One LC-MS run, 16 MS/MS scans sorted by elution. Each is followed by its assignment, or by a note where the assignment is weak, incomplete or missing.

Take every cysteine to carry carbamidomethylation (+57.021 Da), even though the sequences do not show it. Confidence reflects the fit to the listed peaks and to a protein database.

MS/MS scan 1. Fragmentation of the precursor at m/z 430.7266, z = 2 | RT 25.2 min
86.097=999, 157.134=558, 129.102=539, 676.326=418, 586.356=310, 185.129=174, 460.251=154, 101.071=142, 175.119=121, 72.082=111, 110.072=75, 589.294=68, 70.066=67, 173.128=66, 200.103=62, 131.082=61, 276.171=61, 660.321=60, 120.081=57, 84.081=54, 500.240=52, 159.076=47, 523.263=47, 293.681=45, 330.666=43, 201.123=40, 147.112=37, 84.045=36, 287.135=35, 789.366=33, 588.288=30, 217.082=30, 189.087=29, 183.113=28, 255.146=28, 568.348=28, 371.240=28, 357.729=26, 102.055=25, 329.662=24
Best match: ALSDDIAR (35%)
Observed mass: 859.439 Da
Ions assigned: y1 (175.119) | y5 (589.294) | y6 (676.326) | b2 (185.129) | y6-H2O^2 (329.662) | a2 (157.134) | internal LS-CO (173.128) | internal LS-H2O (183.113) | internal LS (201.123) | Imm-L/I (86.097)

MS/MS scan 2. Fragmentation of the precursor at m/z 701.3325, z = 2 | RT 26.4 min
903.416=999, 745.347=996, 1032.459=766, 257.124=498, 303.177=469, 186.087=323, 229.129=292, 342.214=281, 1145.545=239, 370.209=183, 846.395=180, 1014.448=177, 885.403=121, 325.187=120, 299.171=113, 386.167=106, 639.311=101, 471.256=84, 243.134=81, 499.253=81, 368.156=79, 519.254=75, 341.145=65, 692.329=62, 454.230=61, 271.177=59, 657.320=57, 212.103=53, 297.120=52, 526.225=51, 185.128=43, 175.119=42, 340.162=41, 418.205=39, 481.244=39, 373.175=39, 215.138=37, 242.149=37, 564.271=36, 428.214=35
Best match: none found
Observed mass: 1400.650 Da

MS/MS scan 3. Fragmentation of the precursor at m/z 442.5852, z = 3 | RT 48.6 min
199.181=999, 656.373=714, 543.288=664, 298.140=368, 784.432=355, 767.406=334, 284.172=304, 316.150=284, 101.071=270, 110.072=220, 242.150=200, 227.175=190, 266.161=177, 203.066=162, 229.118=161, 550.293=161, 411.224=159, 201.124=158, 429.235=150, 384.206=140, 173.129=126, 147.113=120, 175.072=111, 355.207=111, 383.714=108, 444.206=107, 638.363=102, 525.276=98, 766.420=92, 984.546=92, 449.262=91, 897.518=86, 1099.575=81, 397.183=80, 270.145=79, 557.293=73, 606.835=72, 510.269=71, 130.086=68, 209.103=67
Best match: unknown
Observed mass: 1324.734 Da

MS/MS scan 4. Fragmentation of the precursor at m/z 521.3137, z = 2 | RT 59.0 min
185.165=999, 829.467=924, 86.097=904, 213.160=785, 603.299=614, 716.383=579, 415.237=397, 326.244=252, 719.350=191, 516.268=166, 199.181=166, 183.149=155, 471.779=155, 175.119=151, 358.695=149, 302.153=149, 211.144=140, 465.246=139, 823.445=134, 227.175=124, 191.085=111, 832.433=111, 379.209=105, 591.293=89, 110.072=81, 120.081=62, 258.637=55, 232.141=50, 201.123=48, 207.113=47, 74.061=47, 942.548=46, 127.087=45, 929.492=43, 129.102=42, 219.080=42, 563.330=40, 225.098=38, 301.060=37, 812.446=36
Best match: unknown
Observed mass: 1040.613 Da

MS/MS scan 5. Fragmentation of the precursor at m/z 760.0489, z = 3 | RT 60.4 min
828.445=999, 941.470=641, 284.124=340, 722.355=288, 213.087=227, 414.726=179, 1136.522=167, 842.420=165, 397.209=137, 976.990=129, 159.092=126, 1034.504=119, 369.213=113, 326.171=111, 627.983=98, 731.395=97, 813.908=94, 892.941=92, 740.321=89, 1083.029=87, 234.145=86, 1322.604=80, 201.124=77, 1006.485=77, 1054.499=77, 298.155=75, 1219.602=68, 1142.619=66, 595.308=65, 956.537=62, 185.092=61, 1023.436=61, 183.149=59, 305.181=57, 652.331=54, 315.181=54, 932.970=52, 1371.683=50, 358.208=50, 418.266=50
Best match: none found
Observed mass: 2277.125 Da

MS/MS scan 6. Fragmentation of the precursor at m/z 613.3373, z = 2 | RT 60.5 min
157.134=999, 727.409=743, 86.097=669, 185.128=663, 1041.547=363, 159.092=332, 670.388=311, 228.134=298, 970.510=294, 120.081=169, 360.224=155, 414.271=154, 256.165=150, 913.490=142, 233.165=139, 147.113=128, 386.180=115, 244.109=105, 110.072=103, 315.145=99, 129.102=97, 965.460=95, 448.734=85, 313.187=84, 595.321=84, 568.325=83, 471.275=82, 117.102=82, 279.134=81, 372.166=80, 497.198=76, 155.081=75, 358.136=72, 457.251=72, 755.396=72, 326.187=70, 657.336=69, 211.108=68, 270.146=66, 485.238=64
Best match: none found
Observed mass: 1224.660 Da

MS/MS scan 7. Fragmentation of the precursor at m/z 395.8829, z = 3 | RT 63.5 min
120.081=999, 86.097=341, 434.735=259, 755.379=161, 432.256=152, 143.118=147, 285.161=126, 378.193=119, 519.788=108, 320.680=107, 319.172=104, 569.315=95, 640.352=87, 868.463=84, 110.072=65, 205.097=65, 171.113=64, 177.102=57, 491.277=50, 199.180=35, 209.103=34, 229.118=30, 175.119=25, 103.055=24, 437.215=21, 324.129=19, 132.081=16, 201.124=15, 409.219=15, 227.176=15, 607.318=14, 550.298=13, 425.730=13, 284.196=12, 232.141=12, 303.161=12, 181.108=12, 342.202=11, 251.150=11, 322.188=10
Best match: no reliable match
Observed mass: 1184.627 Da

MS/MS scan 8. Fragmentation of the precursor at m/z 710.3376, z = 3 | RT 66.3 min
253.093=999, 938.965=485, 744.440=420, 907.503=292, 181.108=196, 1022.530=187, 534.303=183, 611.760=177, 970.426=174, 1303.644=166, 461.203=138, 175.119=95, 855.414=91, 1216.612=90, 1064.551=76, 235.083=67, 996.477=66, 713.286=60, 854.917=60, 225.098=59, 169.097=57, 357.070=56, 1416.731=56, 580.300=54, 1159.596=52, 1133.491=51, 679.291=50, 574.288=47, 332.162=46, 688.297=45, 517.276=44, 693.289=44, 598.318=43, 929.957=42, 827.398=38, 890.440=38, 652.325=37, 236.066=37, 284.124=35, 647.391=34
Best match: none found
Observed mass: 2127.991 Da

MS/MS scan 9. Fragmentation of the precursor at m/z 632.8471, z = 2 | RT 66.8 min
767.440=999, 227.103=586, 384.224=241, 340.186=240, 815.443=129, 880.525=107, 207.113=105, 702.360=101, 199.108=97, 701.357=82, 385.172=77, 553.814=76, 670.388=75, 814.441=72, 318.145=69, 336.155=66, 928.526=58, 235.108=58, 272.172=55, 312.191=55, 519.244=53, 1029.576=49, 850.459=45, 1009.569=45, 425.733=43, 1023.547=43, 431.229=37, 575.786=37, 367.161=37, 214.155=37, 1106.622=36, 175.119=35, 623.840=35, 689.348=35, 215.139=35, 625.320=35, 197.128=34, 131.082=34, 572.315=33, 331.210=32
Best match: no reliable match
Observed mass: 1263.680 Da

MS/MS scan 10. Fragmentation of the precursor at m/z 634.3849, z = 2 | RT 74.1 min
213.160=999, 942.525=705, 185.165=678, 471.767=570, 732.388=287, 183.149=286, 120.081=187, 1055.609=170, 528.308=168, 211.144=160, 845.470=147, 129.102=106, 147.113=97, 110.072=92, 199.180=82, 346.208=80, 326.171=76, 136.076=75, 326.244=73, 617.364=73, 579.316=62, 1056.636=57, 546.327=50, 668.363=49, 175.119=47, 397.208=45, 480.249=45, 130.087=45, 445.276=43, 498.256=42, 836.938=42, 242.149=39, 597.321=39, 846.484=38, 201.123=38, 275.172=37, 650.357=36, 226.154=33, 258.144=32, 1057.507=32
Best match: unidentified
Observed mass: 1266.755 Da

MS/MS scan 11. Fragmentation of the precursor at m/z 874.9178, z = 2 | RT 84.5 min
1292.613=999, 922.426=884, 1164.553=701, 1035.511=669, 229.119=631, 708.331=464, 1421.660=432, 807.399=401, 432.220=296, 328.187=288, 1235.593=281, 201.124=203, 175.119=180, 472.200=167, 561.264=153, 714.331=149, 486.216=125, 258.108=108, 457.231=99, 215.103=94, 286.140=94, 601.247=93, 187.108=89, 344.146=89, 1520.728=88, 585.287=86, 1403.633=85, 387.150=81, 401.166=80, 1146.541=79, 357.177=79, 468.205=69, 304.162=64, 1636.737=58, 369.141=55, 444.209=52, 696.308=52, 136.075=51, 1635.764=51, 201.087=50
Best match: IEAGLDHAFSFEQER (80%)
Observed mass: 1747.821 Da
Ions assigned: y1 (175.119) | y2 (304.162) | y3 (432.220) | y4 (561.264) | y5 (708.331) | b8 (807.399) | b13-H2O^2 (714.331) | internal EAG (258.108) | internal GLD (286.140) | internal AGLD (357.177) | internal EQE-H2O (369.141) | internal EQE (387.150)

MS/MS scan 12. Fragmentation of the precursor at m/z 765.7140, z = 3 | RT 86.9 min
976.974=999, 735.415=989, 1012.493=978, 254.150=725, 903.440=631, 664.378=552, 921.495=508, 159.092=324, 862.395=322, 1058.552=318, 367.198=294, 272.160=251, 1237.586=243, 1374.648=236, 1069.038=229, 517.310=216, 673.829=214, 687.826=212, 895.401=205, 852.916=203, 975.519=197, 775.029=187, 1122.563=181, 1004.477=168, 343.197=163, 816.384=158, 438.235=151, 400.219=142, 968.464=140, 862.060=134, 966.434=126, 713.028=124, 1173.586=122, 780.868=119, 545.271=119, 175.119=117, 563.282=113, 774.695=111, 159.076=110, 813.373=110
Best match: no confident match
Observed mass: 2294.120 Da

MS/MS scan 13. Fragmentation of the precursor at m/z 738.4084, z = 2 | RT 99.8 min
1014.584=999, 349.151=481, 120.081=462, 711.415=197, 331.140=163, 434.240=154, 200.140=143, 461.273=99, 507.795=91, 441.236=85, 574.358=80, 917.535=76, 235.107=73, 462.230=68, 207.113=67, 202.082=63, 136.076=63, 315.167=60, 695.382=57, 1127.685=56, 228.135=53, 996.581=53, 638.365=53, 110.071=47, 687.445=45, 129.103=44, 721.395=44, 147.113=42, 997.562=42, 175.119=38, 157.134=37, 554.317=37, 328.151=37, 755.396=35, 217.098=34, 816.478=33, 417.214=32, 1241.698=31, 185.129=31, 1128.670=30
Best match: unidentified
Observed mass: 1474.802 Da

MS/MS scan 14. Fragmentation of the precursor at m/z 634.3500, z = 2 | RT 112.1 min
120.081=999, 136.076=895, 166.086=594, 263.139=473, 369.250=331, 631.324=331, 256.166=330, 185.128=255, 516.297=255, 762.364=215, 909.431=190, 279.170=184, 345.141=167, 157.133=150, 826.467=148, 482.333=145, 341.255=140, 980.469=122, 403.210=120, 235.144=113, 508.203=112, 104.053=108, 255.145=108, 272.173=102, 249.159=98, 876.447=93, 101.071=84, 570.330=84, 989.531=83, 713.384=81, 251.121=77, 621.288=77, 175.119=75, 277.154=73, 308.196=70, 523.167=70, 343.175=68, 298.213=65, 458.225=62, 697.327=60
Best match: LAALISEQYLF (95%)
Modifications: none
Elemental formula: C61H94N12O17
Calculated mass: 1266.6860 Da
Observed mass: 1266.685 Da
Ions assigned: y1 (166.086) | y2 (279.170) | b2 (185.128) | b3 (256.166) | b4 (369.250) | b5 (482.333) | b8 (826.467) | b9 (989.531) | a2 (157.133) | a4 (341.255) | internal YL-CO (249.159) | internal YL (277.154) | internal ALI (298.213) | internal SEQ (345.141) | internal ISEQ (458.225) | internal SEQY (508.203) | Imm-Q (101.071) | Imm-F (120.081) | Imm-Y (136.076)

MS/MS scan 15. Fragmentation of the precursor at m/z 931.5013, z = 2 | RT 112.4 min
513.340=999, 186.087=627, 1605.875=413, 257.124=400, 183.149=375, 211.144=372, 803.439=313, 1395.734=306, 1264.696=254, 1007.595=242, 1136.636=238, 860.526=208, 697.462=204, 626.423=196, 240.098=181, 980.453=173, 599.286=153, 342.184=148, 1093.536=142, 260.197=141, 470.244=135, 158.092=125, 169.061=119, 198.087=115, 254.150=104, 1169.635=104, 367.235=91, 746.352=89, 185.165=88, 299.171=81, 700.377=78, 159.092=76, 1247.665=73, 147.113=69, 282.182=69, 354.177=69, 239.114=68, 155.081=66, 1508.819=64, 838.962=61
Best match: NAAPIMQDFYALPGILK (90%)
Modifications: none
Elemental formula: C87H136N20O23S
Calculated mass: 1860.9808 Da
Observed mass: 1860.988 Da
Ions assigned: y1 (147.113) | y2 (260.197) | y10 (1136.636) | y11 (1264.696) | y12 (1395.734) | y13 (1508.819) | y14 (1605.875) | y14^2 (803.439) | y15^2 (838.962) | b2 (186.087) | b3 (257.124) | b4 (354.177) | y11-NH3 (1247.665) | b2-NH3 (169.061) | b3-H2O (239.114) | b3-NH3 (240.098) | a2 (158.092) | internal PG (155.081) | internal PI-CO (183.149) | internal PI (211.144) | internal API (282.182) | internal PIM (342.184) | internal PIMQ (470.244)

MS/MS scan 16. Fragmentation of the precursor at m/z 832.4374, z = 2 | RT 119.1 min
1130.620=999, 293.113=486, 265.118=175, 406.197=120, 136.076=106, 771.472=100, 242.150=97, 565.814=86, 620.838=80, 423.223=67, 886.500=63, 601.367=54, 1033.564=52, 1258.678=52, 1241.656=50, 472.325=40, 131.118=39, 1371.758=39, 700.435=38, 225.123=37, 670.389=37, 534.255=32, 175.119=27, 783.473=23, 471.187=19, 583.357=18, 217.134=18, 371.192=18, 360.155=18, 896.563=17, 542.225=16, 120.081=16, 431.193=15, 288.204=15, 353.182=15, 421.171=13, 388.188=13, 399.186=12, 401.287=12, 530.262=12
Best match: unassigned
Observed mass: 1662.860 Da

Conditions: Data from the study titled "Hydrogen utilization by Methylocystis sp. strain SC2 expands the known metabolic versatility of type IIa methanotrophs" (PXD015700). Sample from Methylocystis hydrogenophila. Experimental condition: strain: SC2; material: cells. For digestion, trypsin was used. Recorded on Q Exactive.